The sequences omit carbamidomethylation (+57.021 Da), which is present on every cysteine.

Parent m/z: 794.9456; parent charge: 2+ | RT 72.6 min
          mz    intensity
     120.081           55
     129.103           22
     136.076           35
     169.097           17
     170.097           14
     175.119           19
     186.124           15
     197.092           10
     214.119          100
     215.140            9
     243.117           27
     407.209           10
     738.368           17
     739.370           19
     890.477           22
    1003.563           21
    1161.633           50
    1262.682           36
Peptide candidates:
1. VNLTGTIQLLETMR (secure)
Modifications: none
Formula: C68H121N19O22S
Bond coverage: 7 of 13
Protein: UDP-glucose 4-epimerase (GALE, A0A3Q2LQX9)
Order not fixed by the main ion series: V1-N2, G5-T6, Q8-E11, T12-M13
Explained peaks: 175.119 = y1+ | 186.124 = a2+ | 197.092 = b2-NH3+ | 214.119 = b2+ | 215.140 = internal LT | 407.209 = y3+ | 890.477 = y7+ | 1003.563 = y8+ | 1161.633 = y10+ | 1262.682 = y11+

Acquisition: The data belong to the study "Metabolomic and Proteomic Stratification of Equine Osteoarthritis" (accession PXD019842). The sample was sourced from Equus caballus. Synovial fluid treated with hyaluronidase and filtered; native or ProteoMiner-depleted; trypsin (plus Lys-C for depleted) digestion; nanoLC Q Exactive, 60, 90 or 120 min gradients. The sample: material: synovial fluid; extract: ProteoMiner depleted. enzyme=trypsin. Measurements were performed with Q Exactive as the instrument.